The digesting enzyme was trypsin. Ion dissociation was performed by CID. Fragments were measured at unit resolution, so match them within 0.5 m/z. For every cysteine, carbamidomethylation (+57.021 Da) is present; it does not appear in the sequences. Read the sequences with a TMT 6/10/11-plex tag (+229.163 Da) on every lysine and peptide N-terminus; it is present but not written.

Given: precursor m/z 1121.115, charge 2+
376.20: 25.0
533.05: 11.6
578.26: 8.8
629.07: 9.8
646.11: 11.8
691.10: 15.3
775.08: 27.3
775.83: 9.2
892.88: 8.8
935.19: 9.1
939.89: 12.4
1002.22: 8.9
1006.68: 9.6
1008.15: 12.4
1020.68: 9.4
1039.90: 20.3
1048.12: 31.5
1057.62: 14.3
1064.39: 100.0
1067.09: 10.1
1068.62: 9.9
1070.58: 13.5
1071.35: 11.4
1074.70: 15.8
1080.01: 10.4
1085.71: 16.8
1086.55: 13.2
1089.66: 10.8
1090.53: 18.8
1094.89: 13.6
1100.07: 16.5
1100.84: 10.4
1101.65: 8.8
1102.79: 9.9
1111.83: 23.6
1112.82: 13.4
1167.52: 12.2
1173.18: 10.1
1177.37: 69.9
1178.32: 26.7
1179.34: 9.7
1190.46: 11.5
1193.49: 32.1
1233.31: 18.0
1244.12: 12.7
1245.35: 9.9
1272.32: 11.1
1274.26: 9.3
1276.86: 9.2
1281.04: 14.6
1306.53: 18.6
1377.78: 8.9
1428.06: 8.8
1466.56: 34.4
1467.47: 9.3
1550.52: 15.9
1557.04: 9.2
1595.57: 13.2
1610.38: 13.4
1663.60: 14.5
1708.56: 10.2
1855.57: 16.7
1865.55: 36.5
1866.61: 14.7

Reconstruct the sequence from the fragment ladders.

With m/z 1121.115 and charge 2+, the precursor has a neutral mass of 2240.215 Da.

y series from the C-terminal end, starting value H2O + H+ (19.018):
y1 376.20: +357.18 = K(+229.16)
y3 578.26: +202.06 = possibly A + M, or D + S, or T + T
y4 691.10: +112.84 = L/I
y? 1064.39: +373.29 = a gap of unknown composition
y? 1193.49: +129.10 = E
y? 1306.53: +113.04 = L/I
y? 1466.56: +160.03 = C(+57.02)
y? 1595.57: +129.01 = E
y? 1708.56: +112.99 = L/I
y? 1855.57: +147.01 = F
Last y ion to MH+: 385.65 = possibly R, or G + V, after taking off the terminal +229.16

b ladder, read from the N-terminal end, beginning with a proton (1.007):
b? 533.05: +532.04 = possibly F + R, or M(+15.99) + R, after taking off the terminal +229.16
b? 646.11: +113.06 = L/I
b? 775.08: +128.97 = E
b? 935.19: +160.11 = C(+57.02)
b? 1048.12: +112.93 = L/I
b? 1177.37: +129.25 = E
b? 1274.26: +96.89 = P
b? 1550.52: +276.26 = possibly E + F, or E + M(+15.99), or L/I + Y
b? 1663.60: +113.08 = L/I
b? 1865.55: +201.95 = possibly A + M, or D + S, or T + T
What remains between the final b ion and the whole peptide (MH+, less water)? 357.66 = K(+229.16)

These singly charged ions give only part of the sequence: {385.65}FLECLEP{276.26}L{201.95}K. Any L could be I.

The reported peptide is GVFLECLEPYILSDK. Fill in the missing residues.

Gap 385.65 -> (tmt)-GV (385.253)
Gap 276.26 -> YI (276.147)
Gap 201.95 -> SD (202.059)
Total: 2240.217 Da calculated, 2240.215 Da from the precursor.

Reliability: confident
Interpreted peaks: 376.20 = y1; 578.26 = y3; 691.10 = y4; 1064.39 = y7; 1193.49 = y8; 1306.53 = y9; 1466.56 = y10; 1595.57 = y11; 1708.56 = y12; 1855.57 = y13; 533.05 = b3; 646.11 = b4; 775.08 = b5; 935.19 = b6; 1048.12 = b7; 1177.37 = b8; 1274.26 = b9; 1550.52 = b11; 1663.60 = b12; 1865.55 = b14; 1111.83 = precursor-18^2; 1178.32 = b8+i; 1467.47 = y10+i; 1866.61 = b14+i